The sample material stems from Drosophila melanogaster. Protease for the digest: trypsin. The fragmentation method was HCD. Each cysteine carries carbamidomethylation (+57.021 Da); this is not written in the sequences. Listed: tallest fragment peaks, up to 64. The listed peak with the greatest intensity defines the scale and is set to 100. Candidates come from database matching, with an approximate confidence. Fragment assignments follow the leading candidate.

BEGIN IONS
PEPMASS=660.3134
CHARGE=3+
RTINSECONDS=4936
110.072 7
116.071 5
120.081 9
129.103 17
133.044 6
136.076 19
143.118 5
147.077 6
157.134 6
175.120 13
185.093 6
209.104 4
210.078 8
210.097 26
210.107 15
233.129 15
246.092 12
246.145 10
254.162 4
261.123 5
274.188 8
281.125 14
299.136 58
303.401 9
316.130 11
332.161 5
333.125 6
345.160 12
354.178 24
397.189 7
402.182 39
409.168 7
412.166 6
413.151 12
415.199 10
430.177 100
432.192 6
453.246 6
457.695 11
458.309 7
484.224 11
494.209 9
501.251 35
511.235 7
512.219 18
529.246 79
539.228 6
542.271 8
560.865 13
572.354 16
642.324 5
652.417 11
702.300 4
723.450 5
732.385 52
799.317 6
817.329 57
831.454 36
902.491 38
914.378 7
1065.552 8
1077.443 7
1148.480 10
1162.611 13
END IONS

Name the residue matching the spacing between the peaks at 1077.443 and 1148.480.
It works out to 71.037, which fits alanine (A) (residue mass 71.037).

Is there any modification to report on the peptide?
No reportable modification.

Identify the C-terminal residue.
R (arginine).

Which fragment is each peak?
175.120 = y1, 274.188 = y2, 458.309 = y4, 572.354 = y5, 732.385 = y6, 831.454 = y7, 902.491 = y8, 1065.552 = y9, 1162.611 = y10, 254.162 = b2, 542.271 = b5, 702.300 = b6, 817.329 = b7, 409.168 = b7^2+, 914.378 = b8, 457.695 = b8^2+, 1077.443 = b9, 539.228 = b9^2+, 1148.480 = b10, 799.317 = b7-H2O, 332.161 = PYA internal, 494.209 = YAVC internal, 133.044 = immonium C(cam), 136.076 = immonium Y

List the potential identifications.
RPSSNCDPYAVCNAIVR (confident, 99%)

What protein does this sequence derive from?
Glutamine synthetase 1, mitochondrial (Gs1, P20477), residues 377 to 393.